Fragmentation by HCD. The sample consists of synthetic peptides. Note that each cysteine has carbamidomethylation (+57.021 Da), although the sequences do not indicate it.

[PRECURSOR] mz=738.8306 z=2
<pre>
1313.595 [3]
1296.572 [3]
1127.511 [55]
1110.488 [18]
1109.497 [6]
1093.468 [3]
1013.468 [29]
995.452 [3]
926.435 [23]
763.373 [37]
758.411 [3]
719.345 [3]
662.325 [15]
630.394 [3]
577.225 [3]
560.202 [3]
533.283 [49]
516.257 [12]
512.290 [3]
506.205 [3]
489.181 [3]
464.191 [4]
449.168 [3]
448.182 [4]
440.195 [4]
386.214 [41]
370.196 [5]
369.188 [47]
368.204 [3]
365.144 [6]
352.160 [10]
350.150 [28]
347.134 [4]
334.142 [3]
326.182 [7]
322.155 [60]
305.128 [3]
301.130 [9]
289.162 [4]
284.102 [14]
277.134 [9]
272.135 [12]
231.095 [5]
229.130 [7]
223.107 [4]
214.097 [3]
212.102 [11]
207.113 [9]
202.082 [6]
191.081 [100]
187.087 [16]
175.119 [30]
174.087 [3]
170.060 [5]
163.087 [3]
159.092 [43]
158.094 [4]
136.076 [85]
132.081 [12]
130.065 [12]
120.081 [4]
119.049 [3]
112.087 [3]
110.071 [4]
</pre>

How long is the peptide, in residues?
Peptide length = 11 residues.

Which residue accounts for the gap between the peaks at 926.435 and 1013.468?
Delta = 87.033; match: serine (S) (residue mass 87.032).

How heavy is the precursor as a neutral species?
Subtract 1.00728 from the m/z and multiply the result by 2: 1475.647 Da.

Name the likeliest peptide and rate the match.
YWNSYTEFPNR (0.99)

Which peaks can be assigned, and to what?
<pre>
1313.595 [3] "y10"
1296.572 [3] "y10-NH3"
1127.511 [55] "y9"
1110.488 [18] "y9-NH3"
1109.497 [6] "y9-H2O"
1093.468 [3] "unassigned"
1013.468 [29] "y8"
995.452 [3] "y8-H2O"
926.435 [23] "y7"
763.373 [37] "y6"
758.411 [3] "unassigned"
719.345 [3] "unassigned"
662.325 [15] "y5"
630.394 [3] "unassigned"
577.225 [3] "unassigned"
560.202 [3] "unassigned"
533.283 [49] "y4"
516.257 [12] "y4-NH3"
512.290 [3] "unassigned"
506.205 [3] "unassigned"
489.181 [3] "unassigned"
464.191 [4] "b3"
449.168 [3] "unassigned"
448.182 [4] "unassigned"
440.195 [4] "unassigned"
386.214 [41] "y3"
370.196 [5] "unassigned"
369.188 [47] "y3-NH3"
368.204 [3] "y3-H2O"
365.144 [6] "int NSY"
352.160 [10] "unassigned"
350.150 [28] "b2"
347.134 [4] "int NSY-H2O"
334.142 [3] "unassigned"
326.182 [7] "unassigned"
322.155 [60] "a2"
305.128 [3] "unassigned"
301.130 [9] "int WN"
289.162 [4] "y2"
284.102 [14] "unassigned"
277.134 [9] "unassigned"
272.135 [12] "y2-NH3"
231.095 [5] "int TE"
229.130 [7] "unassigned"
223.107 [4] "unassigned"
214.097 [3] "unassigned"
212.102 [11] "int PN"
207.113 [9] "unassigned"
202.082 [6] "int NS"
191.081 [100] "unassigned"
187.087 [16] "unassigned"
175.119 [30] "y1"
174.087 [3] "int NS-CO"
170.060 [5] "unassigned"
163.087 [3] "unassigned"
159.092 [43] "imm W"
158.094 [4] "y1-NH3"
136.076 [85] "imm Y"
132.081 [12] "unassigned"
130.065 [12] "unassigned"
120.081 [4] "imm F"
119.049 [3] "unassigned"
112.087 [3] "imm R-NH3"
110.071 [4] "unassigned"
</pre>

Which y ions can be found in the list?
y1, y2, y3, y4, y5, y6, y7, y8, y9 and y10.

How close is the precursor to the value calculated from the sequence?
A theoretical m/z of 738.8308 puts the error at -0.2 ppm.

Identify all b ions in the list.
b2 and b3.